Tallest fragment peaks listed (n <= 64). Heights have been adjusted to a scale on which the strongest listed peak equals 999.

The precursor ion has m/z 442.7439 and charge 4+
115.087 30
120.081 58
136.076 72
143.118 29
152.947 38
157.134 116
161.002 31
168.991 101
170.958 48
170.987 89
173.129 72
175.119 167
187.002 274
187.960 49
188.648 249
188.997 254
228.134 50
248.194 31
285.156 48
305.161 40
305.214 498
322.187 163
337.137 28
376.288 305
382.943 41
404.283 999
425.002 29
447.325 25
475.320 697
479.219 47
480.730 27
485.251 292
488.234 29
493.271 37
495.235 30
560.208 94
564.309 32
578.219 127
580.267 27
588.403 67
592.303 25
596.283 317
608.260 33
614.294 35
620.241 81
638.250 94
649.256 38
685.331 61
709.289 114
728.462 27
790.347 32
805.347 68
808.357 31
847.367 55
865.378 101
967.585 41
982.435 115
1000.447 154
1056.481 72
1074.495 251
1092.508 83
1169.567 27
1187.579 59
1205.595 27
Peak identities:
y1 +R	175.119
y2 +F	322.187
y3 +Y	485.251
y4 +E(al)	638.250
y5 +A	709.289
y6 +V	808.357
b1 +(tmtpro)-V	404.283
b2 +A	475.320
b3 +L	588.403
y2-NH3	305.161
y4-H2O	620.241
y6-H2O	790.347
b5-H2O	728.462
a1	376.288
a2	447.325
immonium F	120.081
immonium Y	136.076
whole tag	305.214
Candidate sequences: {"(tmtpro)-VALTGLTVAEYFR with an aluminium ion in place of three protons (+23.958 Da) (unlocalised)": "90%"}
Protein match: ATP synthase subunit beta (ATP5F1B, A0A9F2N623)
Taxon: Python bivittatus
Observed mass: 1766.946 Da

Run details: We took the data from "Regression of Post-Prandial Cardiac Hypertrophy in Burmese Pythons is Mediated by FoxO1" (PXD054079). The sample was taken from Python bivittatus. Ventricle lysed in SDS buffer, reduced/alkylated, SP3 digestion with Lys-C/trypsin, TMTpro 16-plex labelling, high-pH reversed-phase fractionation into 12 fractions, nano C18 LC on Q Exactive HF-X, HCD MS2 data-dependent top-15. Sample details: material: heart ventricle tissue; mixed: pooled feeding timepoints (TMT multiplex). Digestion of the proteins employed trypsin. Note that the instrument was Q Exactive HF-X. Charge deconvolution was applied to those fragments whose charge was readable.